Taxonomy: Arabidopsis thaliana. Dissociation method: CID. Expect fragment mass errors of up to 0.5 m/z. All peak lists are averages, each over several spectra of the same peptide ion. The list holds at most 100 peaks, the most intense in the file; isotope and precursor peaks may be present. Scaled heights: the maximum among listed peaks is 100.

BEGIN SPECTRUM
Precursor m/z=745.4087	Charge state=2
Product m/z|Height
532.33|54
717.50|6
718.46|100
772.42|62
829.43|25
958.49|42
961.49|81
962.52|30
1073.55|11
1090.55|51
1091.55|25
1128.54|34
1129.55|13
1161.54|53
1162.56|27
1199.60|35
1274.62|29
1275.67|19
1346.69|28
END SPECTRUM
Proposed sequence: [iTRAQ4plex]-ALAENEGEGLAK[iTRAQ4plex] (65%); alternatively [iTRAQ4plex]-ALAENEGEGIAK[iTRAQ4plex] (30%)
The sequence fits with Ile and with Leu.
Fragment annotation (first sequence): y6 = 718.46 | y8 = 961.49 | b6 = 772.42 | y4 = 532.33 | y10 = 1161.54 | y9 = 1090.55 | b8 = 958.49 | b11 = 1199.60 | b10 = 1128.54 | y8 isotope = 962.52 | y11 = 1274.62 | y10 isotope = 1162.56 | b7 = 829.43 | y9 isotope = 1091.55 | y11 isotope = 1275.67 | b10 isotope = 1129.55 | y9-NH3 = 1073.55